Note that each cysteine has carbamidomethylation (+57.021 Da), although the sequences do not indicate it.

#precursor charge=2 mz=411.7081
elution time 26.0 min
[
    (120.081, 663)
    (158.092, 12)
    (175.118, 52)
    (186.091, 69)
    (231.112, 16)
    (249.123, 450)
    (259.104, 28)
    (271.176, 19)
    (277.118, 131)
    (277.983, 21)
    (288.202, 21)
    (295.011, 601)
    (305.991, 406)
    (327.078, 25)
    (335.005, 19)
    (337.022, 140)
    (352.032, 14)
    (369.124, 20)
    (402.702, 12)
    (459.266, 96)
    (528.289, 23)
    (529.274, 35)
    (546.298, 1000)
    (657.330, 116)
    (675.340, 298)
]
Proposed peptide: FESGNLR
Estimated confidence: confident, 99%
Calculated mass: 821.4032 Da | Mass error: -1.8 ppm | Bond coverage: 5 of 6 | Residues the ladder does not order: G4-N5
Identified fragments: 546.298 y5, 120.081 immonium F, 249.123 a2, 675.340 y6, 277.118 b2, 657.330 y6-H2O, 459.266 y4, 175.118 y1, 529.274 y5-NH3, 259.104 b2-H2O, 528.289 y5-H2O, 288.202 y2, 271.176 y2-NH3, 158.092 y1-NH3, 402.702 precursor-H2O^2

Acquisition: Species of origin: Homo sapiens. Enzyme: trypsin. MS/MS fragmentation: HCD.